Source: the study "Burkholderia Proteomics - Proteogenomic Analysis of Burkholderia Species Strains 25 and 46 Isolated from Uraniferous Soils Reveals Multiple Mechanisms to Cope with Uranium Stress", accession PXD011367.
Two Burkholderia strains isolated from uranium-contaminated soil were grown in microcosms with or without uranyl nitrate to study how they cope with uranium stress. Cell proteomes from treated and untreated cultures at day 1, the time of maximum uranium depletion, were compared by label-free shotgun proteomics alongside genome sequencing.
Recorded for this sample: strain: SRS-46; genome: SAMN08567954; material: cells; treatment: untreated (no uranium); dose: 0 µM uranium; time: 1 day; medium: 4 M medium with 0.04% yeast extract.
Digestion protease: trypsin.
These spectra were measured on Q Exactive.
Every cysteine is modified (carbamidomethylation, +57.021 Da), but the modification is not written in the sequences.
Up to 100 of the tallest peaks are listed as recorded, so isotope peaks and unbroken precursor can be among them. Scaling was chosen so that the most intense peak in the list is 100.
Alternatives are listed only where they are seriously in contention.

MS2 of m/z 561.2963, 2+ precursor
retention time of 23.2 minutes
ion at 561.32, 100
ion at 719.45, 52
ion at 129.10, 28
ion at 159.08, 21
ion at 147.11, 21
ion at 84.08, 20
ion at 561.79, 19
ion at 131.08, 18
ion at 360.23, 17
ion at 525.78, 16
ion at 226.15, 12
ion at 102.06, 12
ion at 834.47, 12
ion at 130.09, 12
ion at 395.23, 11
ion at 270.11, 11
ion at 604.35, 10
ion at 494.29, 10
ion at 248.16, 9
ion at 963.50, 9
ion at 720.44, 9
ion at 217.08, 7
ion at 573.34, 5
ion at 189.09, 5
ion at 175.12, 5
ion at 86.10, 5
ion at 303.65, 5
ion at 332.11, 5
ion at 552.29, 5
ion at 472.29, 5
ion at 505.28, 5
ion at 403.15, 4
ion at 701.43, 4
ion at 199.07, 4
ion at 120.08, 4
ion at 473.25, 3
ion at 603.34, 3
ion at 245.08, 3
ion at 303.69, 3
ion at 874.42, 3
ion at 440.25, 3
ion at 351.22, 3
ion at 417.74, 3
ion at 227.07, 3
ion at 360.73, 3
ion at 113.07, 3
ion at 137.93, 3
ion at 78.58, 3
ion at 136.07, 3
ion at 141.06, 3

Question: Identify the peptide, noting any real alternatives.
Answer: ASEDPKVFTK (very strong)

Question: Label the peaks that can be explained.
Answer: immonium K-17 = 84.08, immonium E = 102.06, immonium F = 120.08, y1-18 = 129.10, y1-17 = 130.09, a2 = 131.08, b2-18 = 141.06, y1 = 147.11, b2 = 159.08, internal-SE-28 = 189.09, internal-SE-18 = 199.07, internal-SE = 217.08, internal-PK = 226.15, internal-ED-18 = 227.07, internal-ED = 245.08, y2 = 248.16, b3-18 = 270.11, internal-SED = 332.11, y6-18^2 = 351.22, y6^2 = 360.23, y6^2+i = 360.73, y3 = 395.23, b4 = 403.15, y7^2 = 417.74, internal-DPKV = 440.25, internal-PKVF = 472.29, y8-18^2 = 473.25, y4 = 494.29, y9^2 = 525.78, prec-18^2 = 552.29, internal-PKVFT = 573.34, y6-18 = 701.43, y6 = 719.45, y6+i = 720.44, y7 = 834.47

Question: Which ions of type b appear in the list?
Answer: b2 and b4.

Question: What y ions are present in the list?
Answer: y1, y2, y3, y4, y6, y7 and y9.